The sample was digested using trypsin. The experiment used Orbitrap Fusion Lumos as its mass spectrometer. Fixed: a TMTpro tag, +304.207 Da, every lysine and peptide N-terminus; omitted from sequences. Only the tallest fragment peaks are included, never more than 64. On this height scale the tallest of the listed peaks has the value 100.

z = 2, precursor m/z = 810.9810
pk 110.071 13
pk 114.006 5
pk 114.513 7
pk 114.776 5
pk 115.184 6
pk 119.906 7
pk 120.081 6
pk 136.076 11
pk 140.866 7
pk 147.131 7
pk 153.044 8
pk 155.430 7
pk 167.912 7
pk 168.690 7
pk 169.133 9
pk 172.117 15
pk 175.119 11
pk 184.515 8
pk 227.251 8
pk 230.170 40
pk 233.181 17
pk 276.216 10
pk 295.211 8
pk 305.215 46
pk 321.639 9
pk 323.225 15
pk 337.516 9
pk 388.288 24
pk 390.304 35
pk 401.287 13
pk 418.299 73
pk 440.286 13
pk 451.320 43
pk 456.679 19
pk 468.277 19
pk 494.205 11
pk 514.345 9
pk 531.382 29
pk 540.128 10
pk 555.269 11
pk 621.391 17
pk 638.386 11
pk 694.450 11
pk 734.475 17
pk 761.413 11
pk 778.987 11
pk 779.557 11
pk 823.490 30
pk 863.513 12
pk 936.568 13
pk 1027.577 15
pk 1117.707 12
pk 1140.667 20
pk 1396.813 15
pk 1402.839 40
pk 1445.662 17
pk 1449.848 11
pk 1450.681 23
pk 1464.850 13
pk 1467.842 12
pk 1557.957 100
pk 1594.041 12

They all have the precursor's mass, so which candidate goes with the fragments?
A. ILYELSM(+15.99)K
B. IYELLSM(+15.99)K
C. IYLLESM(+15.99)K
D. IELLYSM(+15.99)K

A; ILYELSM(+15.99)K. Series b and y, matched ions: 6 for A, 4 for B, 4 for C and 3 for D.

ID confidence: 99%
Peak assignments: 451.320 y1, 418.299 b1, 531.382 b2, 694.450 b3, 823.490 b4, 936.568 b5, 621.391 y3-CH4SO, 734.475 y4-CH4SO, 863.513 y5-CH4SO, 390.304 a1, 136.076 Y immonium, 305.215 cleaved tag